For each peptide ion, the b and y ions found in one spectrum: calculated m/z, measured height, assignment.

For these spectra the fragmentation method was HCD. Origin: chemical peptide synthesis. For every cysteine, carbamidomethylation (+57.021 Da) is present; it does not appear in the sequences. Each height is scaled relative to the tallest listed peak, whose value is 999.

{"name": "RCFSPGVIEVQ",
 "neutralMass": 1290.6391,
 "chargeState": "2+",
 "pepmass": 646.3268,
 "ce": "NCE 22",
 "masses": [147.08, 246.14, 375.19, 402.69, 459.24, 464.21, 488.27, 523.76, 551.24, 573.29, 705.31, 741.41, 804.38, 828.45, 917.47, 1046.51, 1145.58],
 "heights": [270, 240, 90, 80, 270, 30, 110, 999, 140, 539, 30, 70, 500, 10, 390, 669, 350],
 "annotation": ["y1", "y2", "y3", "b7²⁺", "b8²⁺", "b3", "y4", "b9²⁺", "b4", "b10²⁺", "b6", "y7", "b7", "y8", "b8", "b9", "b10"]}

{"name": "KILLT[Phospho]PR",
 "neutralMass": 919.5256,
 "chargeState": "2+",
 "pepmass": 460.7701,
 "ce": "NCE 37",
 "masses": [175.12, 242.19, 272.17, 355.27, 566.27, 679.35, 792.44],
 "heights": [170, 40, 999, 20, 30, 80, 30],
 "annotation": ["y1", "b2", "y2", "b3", "y4", "y5", "y6"]}

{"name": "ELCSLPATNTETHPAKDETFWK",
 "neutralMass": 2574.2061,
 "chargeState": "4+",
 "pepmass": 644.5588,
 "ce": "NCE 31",
 "masses": [147.11, 243.13, 333.19, 403.16, 413.19, 477.24, 480.26, 490.20, 512.76, 530.59, 561.28, 568.61, 581.31, 584.29, 602.29, 603.28, 629.81, 658.32, 680.34, 696.01, 700.33, 710.35, 744.86, 771.37, 795.38, 811.88, 825.38, 852.40, 872.42, 902.93, 938.45, 953.47, 986.97, 1024.51, 1043.52, 1121.56, 1258.62, 1359.67, 1488.71],
 "heights": [220, 200, 340, 130, 40, 40, 80, 120, 20, 20, 480, 10, 110, 20, 50, 190, 100, 999, 170, 50, 20, 110, 140, 50, 310, 50, 100, 430, 20, 440, 300, 70, 360, 50, 20, 430, 50, 40, 10],
 "annotation": ["y1", "b2", "y2", "b3", "y6²⁺", "y7²⁺", "y3", "b4", "y8²⁺", "y13³⁺", "y9²⁺", "y14³⁺", "y4", "b16³⁺", "y15³⁺", "b5", "y10²⁺", "y17³⁺", "y11²⁺", "y18³⁺", "b6", "y5", "y12²⁺", "b7", "y13²⁺", "b15²⁺", "y6", "y14²⁺", "b8", "y15²⁺", "y16²⁺", "y7", "y17²⁺", "y8", "y18²⁺", "y9", "y10", "y11", "y12"]}

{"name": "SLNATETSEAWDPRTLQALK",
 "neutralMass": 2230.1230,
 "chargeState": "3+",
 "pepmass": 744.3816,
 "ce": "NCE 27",
 "masses": [147.11, 201.12, 260.20, 315.17, 331.23, 386.20, 463.79, 487.25, 614.35, 649.86, 714.39, 757.90, 808.43, 872.95, 923.47, 926.58, 958.99, 1016.01, 1041.61, 1227.68, 1615.84],
 "heights": [110, 370, 70, 250, 40, 130, 899, 40, 40, 50, 90, 270, 559, 500, 999, 789, 480, 539, 90, 60, 30],
 "annotation": ["y1", "b2", "y2", "b3", "y3", "b4", "y8²⁺", "b5", "y10²⁺", "y11²⁺", "y12²⁺", "y13²⁺", "y14²⁺", "y15²⁺", "y16²⁺", "y8", "y17²⁺", "y18²⁺", "y9", "y10", "y14"]}

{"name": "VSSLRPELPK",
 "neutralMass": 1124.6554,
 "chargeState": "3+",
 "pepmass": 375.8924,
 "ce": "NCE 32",
 "masses": [147.11, 187.11, 244.17, 357.25, 370.23, 426.77, 470.28, 513.80, 739.45, 769.42, 852.53, 939.56],
 "heights": [270, 90, 999, 50, 10, 30, 170, 400, 50, 20, 20, 10],
 "annotation": ["y1", "b2", "y2", "y3", "y6²⁺", "y7²⁺", "y8²⁺", "y9²⁺", "y6", "b7", "y7", "y8"]}